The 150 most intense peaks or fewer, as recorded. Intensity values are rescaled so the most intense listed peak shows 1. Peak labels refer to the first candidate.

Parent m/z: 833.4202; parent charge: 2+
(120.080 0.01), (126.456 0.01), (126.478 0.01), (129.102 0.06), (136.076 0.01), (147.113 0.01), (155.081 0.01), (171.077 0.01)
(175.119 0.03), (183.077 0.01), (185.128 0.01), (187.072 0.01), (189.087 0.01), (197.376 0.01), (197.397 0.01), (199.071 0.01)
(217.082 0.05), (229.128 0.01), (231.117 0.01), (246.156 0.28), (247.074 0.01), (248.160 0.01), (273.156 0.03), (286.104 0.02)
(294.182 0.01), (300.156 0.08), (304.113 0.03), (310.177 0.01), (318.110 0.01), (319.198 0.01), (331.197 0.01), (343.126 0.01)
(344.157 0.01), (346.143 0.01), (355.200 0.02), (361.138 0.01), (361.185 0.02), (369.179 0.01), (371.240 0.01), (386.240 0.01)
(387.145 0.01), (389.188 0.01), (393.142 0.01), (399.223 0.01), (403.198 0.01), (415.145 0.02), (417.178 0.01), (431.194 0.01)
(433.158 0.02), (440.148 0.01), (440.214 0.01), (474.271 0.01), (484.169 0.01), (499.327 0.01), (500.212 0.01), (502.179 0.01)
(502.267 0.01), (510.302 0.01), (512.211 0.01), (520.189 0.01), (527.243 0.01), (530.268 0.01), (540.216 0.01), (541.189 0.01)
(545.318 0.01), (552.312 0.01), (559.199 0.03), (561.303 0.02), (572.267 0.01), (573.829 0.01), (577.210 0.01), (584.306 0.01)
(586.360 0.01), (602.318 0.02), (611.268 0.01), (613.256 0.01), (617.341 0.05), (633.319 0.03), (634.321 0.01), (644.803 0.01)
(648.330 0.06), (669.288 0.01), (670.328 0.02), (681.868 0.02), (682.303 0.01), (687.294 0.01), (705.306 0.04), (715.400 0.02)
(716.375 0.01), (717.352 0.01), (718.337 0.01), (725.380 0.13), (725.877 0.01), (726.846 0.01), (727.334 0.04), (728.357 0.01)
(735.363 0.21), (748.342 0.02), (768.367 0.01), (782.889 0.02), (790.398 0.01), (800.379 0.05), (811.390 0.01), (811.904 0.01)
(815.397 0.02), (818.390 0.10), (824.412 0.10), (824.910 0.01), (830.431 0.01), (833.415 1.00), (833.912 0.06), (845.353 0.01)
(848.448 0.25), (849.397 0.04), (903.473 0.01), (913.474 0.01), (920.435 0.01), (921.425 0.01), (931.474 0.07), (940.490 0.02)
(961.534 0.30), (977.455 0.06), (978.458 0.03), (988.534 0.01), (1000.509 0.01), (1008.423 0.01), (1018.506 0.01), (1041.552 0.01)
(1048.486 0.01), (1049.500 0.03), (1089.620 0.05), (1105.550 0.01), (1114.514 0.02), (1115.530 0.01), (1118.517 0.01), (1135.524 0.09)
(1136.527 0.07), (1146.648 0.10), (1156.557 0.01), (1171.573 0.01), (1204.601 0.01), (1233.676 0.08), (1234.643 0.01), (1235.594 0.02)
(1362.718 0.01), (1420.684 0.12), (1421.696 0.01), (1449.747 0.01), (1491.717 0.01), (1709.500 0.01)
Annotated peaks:
m/z 175.119: y1+
m/z 246.156: y2+
m/z 361.185: y3+
m/z 474.271: y4+
m/z 561.303: y5+
m/z 648.330: y6+
m/z 735.363: y7+
m/z 848.448: y8+
m/z 961.534: y9+
m/z 1089.620: y10+
m/z 545.318: y10++
m/z 1146.648: y11+
m/z 573.829: y11++
m/z 1233.676: y12+
m/z 617.341: y12++
m/z 1362.718: y13+
m/z 681.868: y13++
m/z 1449.747: y14+
m/z 725.380: y14++
m/z 782.889: y15++
m/z 217.082: b2+
m/z 304.113: b3+
m/z 433.158: b4+
m/z 520.189: b5+
m/z 577.210: b6+
m/z 705.306: b7+
m/z 818.390: b8+
m/z 931.474: b9+
m/z 1018.506: b10+
m/z 1105.550: b11+
m/z 1420.684: b14+
m/z 1491.717: b15+
m/z 229.128: y2-NH3+
m/z 344.157: y3-NH3+
m/z 717.352: y7-H2O+
m/z 718.337: y7-NH3+
m/z 830.431: y8-H2O+
m/z 716.375: y14-H2O++
m/z 199.071: b2-H2O+
m/z 286.104: b3-H2O+
m/z 415.145: b4-H2O+
m/z 502.179: b5-H2O+
m/z 559.199: b6-H2O+
m/z 687.294: b7-H2O+
m/z 800.379: b8-H2O+
m/z 913.474: b9-H2O+
m/z 1000.509: b10-H2O+
m/z 189.087: a2+
m/z 790.398: a8+
m/z 824.412: precursor-H2O++
m/z 833.415: precursor++
m/z 187.072: int. DA
m/z 273.156: int. SGK
m/z 300.156: int. IDA
m/z 361.138: int. SESG
m/z 386.240: int. SGKL
m/z 725.877: y14++ 13C
m/z 824.910: precursor-H2O++ 13C
m/z 833.912: precursor++ 13C
m/z 1421.696: b14+ 13C
Candidate peptides:
1. TDSESGKLLSSSIDAR, 99%
PTMs: none
Elemental formula: C67H116N20O29
Calculated monoisotopic mass: 1664.8217 Da
Precursor mass error: +2.5 ppm
Intensity explained: 77%
Bond coverage: 15 of 15
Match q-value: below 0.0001
Protein's organism: Sordaria macrospora
Residues the ladder does not order: none

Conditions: Origin (species): Sordaria macrospora. Digestion enzyme: trypsin.